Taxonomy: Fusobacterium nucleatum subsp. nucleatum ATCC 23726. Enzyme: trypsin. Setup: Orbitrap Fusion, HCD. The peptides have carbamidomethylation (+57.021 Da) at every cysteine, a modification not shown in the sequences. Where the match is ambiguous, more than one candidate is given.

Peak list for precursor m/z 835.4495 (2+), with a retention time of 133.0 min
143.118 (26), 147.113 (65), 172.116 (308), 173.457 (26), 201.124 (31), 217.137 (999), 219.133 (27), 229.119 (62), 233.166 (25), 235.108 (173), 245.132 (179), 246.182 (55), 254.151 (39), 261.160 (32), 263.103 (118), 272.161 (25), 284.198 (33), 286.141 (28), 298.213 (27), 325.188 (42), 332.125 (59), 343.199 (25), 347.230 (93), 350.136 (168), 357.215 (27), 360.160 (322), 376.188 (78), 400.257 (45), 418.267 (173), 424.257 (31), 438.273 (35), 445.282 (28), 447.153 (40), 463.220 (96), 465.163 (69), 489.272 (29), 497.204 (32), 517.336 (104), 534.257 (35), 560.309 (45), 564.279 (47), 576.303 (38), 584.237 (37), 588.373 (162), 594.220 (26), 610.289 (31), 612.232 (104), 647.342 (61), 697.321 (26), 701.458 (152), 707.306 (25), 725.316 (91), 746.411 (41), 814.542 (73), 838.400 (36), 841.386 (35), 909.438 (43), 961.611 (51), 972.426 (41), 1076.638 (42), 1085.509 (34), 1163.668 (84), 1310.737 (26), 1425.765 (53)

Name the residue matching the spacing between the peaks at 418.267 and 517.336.
Between the peaks lies a gap of 99.069, matching valine (V), for which the residue mass is 99.068.

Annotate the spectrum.
147.113 [y1]; 201.124 [TV internal]; 217.137 [a2]; 229.119 [ID internal]; 233.166 [FI-CO internal]; 235.108 [FS internal]; 245.132 [b2]; 246.182 [y2]; 254.151 [VAT-H2O internal]; 261.160 [FI internal]; 263.103 [DF internal]; 272.161 [VAT internal]; 284.198 [IAV internal]; 298.213 [IIA internal]; 332.125 [DFS-H2O internal]; 343.199 [AVAT internal]; 347.230 [y3]; 350.136 [DFS internal]; 360.160 [b3]; 376.188 [IDF internal]; 400.257 [y4-H2O]; 418.267 [y4]; 445.282 [FIIA internal]; 463.220 [IDFS internal]; 465.163 [DFSD internal]; 489.272 [DFII internal]; 497.204 [FSDF internal]; 517.336 [y5]; 588.373 [y6]; 701.458 [y7]; 814.542 [y8]; 961.611 [y9]; 1076.638 [y10]; 1163.668 [y11]; 1310.737 [y12]; 1425.765 [y13]

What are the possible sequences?
MIDFSDFIIAVATVK
ID confidence: 99%

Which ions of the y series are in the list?
y1, y2, y3, y4, y5, y6, y7, y8, y9, y10, y11, y12 and y13.

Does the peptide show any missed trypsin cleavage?
No site was missed.